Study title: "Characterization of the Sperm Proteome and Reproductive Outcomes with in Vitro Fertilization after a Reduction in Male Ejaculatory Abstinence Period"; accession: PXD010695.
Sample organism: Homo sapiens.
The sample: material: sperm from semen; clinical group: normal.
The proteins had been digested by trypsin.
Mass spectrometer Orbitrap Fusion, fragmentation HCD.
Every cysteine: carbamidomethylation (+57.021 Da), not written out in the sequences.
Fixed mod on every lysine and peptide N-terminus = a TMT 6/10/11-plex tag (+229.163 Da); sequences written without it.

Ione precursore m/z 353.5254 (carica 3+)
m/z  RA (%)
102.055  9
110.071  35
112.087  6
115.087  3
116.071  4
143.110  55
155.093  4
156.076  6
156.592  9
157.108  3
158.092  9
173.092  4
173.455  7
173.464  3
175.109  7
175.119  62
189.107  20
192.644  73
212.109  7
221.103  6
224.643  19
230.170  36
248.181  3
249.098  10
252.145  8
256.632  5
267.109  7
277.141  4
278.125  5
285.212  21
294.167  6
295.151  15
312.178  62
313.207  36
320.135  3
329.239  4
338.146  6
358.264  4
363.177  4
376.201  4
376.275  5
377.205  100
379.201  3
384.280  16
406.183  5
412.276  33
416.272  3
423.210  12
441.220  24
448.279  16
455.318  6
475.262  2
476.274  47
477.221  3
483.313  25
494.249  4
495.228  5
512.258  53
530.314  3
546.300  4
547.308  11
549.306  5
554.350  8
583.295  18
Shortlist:
* M[Oxidation]VAAEHR: very strong
Mods: oxidation on M1; Precursor mass error: +0.2 ppm; Share of listed intensity explained: 64%; Cleavages seen: 6 of 6; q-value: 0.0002; Protein match: Nuclear pore complex-interacting protein family member B6 (NPIPB6, E9PJ23); Residues: 235-241; Order not fixed by the main ion series: none
Identified fragments:
175.119 y1
312.178 y2
156.592 y2²⁺
441.220 y3
512.258 y4
256.632 y4²⁺
583.295 y5
377.205 b1
476.274 b2
547.308 b3
157.108 y1-H2O
158.092 y1-NH3
294.167 y2-H2O
295.151 y2-NH3
423.210 y3-H2O
212.109 y3-H2O²⁺
494.249 y4-H2O
495.228 y4-NH3
412.276 b2-CH4SO
483.313 b3-CH4SO
554.350 b4-CH4SO
448.279 a2
249.098 int. EH-H2O
267.109 int. EH
320.135 int. AEH-H2O
338.146 int. AEH
102.055 immonium E
110.071 immonium H
112.087 immonium R-NH3
230.170 whole tag